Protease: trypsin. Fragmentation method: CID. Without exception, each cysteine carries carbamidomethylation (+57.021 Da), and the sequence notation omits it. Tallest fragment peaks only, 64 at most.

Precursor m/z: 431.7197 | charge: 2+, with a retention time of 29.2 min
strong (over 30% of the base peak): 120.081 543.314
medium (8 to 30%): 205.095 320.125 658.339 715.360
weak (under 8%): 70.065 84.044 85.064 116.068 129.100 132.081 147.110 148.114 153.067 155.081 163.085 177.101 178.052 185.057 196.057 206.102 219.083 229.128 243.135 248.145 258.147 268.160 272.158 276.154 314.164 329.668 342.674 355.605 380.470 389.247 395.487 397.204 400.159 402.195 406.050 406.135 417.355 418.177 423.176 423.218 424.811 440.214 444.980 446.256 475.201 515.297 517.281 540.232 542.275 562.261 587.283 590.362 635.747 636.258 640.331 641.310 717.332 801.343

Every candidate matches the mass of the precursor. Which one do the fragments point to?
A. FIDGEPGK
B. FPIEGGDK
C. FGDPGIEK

Chosen: C (FGDPGIEK).

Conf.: 99%
Fragment ions: y(1) +K at 147.110; y(2) +E at 276.154; y(3) +I at 389.247; y(4) +G at 446.256; y(5) +P at 543.314; y(5)++ at 272.158; y(6) +D at 658.339; y(6)++ at 329.668; y(7) +G at 715.360; b(2) +FG at 205.095; b(3) +D at 320.125; b(6) +PGI at 587.283; y(2)-H2O at 258.147; y(6)-H2O at 640.331; y(6)-NH3 at 641.310; a(2) at 177.101; internal PG at 155.081; internal IE at 243.135; internal PGIE at 397.204; imm(P) at 70.065; imm(E-H2O) at 84.044; imm(F) at 120.081